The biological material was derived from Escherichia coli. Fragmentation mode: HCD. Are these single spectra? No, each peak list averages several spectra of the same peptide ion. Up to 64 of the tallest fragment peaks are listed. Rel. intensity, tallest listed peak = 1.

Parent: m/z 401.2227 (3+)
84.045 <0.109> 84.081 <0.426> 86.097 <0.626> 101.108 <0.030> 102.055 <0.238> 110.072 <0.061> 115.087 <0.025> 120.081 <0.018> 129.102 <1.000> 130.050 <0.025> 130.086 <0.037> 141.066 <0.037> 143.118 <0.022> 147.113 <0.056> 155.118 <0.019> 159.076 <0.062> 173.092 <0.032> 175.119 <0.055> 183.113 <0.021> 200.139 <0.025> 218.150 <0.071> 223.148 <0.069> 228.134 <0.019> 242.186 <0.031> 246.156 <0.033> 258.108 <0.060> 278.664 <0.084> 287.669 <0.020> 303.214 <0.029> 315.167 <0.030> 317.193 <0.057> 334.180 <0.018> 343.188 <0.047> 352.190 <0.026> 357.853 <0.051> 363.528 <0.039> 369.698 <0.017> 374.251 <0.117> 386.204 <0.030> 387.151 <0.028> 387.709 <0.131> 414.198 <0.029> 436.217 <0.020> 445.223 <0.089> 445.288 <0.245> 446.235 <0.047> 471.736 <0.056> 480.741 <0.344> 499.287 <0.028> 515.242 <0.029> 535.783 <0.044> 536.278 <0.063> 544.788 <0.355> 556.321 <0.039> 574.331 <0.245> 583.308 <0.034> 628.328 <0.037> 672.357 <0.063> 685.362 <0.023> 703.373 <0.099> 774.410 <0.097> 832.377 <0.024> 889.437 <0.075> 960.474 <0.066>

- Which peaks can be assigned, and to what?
  Imm-E-H2O: 84.045
Imm-K-NH3: 84.081
Imm-L/I: 86.097
Imm-K: 101.108
Imm-E: 102.055
y1-H2O: 129.102
y1-NH3: 130.086
y1: 147.113
int(KA): 200.139
y4²⁺: 223.148
b2: 242.186
int(ADA): 258.108
y5-H2O²⁺: 278.664
y5²⁺: 287.669
y2: 303.214
int(KAD): 315.167
y6-H2O²⁺: 343.188
y6²⁺: 352.190
y10³⁺: 363.528
y3: 374.251
int(KADA): 386.204
int(ADAE): 387.151
y7²⁺: 387.709
y8-H2O²⁺: 436.217
y8²⁺: 445.223
y4: 445.288
y9-H2O²⁺: 471.736
y9²⁺: 480.741
b5: 499.287
y10-H2O²⁺: 535.783
y10-NH3²⁺: 536.278
y10²⁺: 544.788
y5-H2O: 556.321
y5: 574.331
b6: 628.328
y6-H2O: 685.362
y6: 703.373
y7: 774.410
y8: 889.437
y9: 960.474

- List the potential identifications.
  IKADAEEAARK (prob. 99%)